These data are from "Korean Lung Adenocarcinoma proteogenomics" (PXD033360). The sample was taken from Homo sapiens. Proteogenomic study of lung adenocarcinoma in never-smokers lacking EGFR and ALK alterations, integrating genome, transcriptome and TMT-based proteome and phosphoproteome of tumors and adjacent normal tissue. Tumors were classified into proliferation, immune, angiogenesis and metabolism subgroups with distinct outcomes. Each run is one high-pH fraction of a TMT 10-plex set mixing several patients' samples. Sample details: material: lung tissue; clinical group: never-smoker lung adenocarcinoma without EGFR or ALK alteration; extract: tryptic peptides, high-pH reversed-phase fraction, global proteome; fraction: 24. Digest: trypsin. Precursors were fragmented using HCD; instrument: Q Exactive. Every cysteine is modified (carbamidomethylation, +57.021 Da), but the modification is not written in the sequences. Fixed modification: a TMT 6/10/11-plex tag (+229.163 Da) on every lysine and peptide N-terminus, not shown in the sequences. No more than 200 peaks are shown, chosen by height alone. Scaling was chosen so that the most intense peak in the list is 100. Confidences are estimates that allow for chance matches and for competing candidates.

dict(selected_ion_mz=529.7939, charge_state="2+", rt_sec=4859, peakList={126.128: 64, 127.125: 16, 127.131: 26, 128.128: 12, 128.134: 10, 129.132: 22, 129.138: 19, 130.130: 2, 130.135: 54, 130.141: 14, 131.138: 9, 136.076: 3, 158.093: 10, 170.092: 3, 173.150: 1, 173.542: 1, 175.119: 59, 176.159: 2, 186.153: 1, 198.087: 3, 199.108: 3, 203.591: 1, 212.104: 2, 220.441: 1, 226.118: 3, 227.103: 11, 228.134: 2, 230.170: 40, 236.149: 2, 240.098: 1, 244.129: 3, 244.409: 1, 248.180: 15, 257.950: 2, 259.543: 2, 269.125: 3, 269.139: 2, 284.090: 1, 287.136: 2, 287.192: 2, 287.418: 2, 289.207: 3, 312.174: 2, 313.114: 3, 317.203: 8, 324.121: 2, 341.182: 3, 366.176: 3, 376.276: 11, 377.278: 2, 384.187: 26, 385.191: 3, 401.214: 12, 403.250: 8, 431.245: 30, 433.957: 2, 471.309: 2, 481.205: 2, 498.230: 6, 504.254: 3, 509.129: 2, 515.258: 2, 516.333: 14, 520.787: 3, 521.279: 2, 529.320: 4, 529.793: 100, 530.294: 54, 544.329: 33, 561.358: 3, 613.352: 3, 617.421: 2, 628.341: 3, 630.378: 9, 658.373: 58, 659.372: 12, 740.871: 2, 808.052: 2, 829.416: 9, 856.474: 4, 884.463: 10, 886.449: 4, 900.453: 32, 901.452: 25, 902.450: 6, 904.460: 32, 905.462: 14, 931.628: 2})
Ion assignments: y1 = 175.119 | y3 = 401.214 | y4 = 515.258 | y5 = 628.341 | b1 = 317.203 | b2 = 431.245 | b3 = 544.329 | b4 = 658.373 | b6 = 884.463 | y1-NH3 = 158.093 | y2-NH3 = 287.136 | y3-NH3 = 384.187 | y4-NH3 = 498.230 | a1 = 289.207 | a2 = 403.250 | a3 = 516.333 | a4 = 630.378 | a6 = 856.474 | prec-H2O++ = 520.787 | prec-NH3++ = 521.279 | prec++ = 529.793 | internal PE-CO = 199.108 | internal NP = 212.104 | internal PE = 227.103 | internal NL = 228.134 | cleaved tag = 230.170 | reporter ion = 126.128 | reporter ion = 127.125 | reporter ion = 127.131 | reporter ion = 128.128 | reporter ion = 128.134 | reporter ion = 129.132 | reporter ion = 129.138 | reporter ion = 130.130 | reporter ion = 130.135 | reporter ion = 130.141 | reporter ion = 131.138 | y3-NH3 isotope = 385.191 | prec++ isotope = 530.294 | b4 isotope = 659.372
Proposed sequence: SNLNPER (prob. 95%)
Modifications: only the fixed ones; Chemical formula: C41[13C]4H76N13[15N]O15; Bonds covered: 5 of 6; From protein: Polypyrimidine tract-binding protein 1 (PTBP1, P26599); Species: Homo sapiens; Neutral mass: 1057.573 Da; Cleavage: one end was not made by the enzyme; Order not fixed by the main ion series: P5-E6